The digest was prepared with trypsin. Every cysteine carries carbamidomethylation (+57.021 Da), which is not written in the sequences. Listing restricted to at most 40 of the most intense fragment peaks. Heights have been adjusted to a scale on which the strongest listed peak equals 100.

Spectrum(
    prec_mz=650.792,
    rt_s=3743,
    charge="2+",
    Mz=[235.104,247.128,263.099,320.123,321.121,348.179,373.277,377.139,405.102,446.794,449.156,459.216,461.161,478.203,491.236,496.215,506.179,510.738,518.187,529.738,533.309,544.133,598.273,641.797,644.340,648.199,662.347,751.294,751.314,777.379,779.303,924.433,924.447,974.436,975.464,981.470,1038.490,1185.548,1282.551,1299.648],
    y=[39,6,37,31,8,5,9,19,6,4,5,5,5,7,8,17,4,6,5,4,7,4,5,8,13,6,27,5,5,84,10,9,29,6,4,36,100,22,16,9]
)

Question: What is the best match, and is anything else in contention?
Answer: DFGGFDECLLK [99%]

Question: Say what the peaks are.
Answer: y3+ = 373.277 | y4+ = 533.309 | y5+ = 662.347 | y6+ = 777.379 | y7+ = 924.447 | y8+ = 981.470 | y8++ = 491.236 | y9+ = 1038.490 | y10+ = 1185.548 | b2+ = 263.099 | b3+ = 320.123 | b4+ = 377.139 | y5-H2O+ = 644.340 | y9-H2O++ = 510.738 | a2+ = 235.104 | p-H2O++ = 641.797 | int DEC = 405.102 | int DECL = 518.187